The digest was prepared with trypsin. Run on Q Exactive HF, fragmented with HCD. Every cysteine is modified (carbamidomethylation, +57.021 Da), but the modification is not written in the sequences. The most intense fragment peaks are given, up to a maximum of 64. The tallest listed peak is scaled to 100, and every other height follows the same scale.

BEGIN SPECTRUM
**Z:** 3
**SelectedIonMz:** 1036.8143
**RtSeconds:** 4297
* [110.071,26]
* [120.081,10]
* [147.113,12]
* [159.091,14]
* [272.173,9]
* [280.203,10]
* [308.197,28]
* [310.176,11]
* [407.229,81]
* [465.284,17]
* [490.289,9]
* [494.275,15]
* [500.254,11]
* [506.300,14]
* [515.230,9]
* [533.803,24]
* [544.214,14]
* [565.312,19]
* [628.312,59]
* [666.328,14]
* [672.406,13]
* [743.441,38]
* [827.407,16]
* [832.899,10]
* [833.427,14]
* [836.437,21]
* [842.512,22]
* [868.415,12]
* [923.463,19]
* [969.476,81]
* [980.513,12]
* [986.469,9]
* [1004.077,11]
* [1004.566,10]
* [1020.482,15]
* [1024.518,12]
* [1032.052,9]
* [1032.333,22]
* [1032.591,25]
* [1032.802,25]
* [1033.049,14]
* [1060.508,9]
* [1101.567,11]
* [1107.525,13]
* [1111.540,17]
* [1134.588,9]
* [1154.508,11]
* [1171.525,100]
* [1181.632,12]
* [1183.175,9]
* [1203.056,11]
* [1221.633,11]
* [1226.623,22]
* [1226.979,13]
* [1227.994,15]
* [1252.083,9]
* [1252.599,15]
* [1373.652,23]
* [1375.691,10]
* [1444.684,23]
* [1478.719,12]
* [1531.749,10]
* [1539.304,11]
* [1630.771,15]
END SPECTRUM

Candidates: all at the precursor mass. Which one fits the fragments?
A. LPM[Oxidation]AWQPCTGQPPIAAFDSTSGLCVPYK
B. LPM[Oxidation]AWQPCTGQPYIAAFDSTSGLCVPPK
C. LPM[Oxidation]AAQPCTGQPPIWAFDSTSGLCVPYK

Answer: C
b and y ions matched in the spectrum: 11 for A, 1 for B and 17 for C.

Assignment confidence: 85%
Interpreted peaks: 120.081 imm(F), 147.113 y(1), 159.091 imm(W), 308.197 PPI internal, 310.176 y(2), 407.229 y(3), 494.275 PPIW internal, 500.254 b(5), 506.300 y(4), 515.230 PM[Oxidation]AAQ internal, 565.312 PPIWA internal, 628.312 b(6), 666.328 y(5), 836.437 y(7), 923.463 y(8), 969.476 y(17)(2+), 1024.518 y(9), 1107.525 b(11)-64, 1111.540 y(10), 1154.508 b(11)-17, 1171.525 b(11), 1373.652 y(12), 1444.684 y(13), 1478.719 b(14), 1630.771 y(14)